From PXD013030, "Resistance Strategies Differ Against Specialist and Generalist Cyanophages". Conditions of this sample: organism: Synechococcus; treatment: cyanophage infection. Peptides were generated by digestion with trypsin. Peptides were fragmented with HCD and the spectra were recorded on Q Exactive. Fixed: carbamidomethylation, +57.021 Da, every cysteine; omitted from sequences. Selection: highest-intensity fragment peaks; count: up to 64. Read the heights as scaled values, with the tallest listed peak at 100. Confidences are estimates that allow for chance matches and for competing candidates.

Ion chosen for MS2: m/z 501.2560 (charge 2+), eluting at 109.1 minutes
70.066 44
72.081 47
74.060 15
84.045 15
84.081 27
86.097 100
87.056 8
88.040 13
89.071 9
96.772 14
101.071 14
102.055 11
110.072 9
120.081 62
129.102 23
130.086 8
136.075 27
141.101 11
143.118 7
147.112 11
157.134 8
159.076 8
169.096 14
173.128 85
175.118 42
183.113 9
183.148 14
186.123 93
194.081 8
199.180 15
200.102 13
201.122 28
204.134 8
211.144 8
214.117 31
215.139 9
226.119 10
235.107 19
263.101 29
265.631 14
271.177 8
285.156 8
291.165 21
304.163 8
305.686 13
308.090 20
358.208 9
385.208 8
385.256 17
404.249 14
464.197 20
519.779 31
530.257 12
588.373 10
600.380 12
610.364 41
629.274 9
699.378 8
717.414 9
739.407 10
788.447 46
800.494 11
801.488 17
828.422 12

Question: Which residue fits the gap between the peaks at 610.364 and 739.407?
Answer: A gap of 129.043 fits glutamate (E), residue mass 129.043.

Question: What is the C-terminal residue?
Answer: R (arginine).

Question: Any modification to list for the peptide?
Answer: Negative.

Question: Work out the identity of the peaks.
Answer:
ion	m/z
y1	175.118
y3	385.256
y5	610.364
y5++	305.686
y6	739.407
b2	263.101
y2-NH3	271.177
a2	235.107
P immonium	70.066
E-H2O immonium	84.045
L/I immonium	86.097
D immonium	88.040
Q immonium	101.071
E immonium	102.055
F immonium	120.081

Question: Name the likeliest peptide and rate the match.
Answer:
1) FDEPQPLR (very high, 98%)

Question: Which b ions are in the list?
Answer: b2.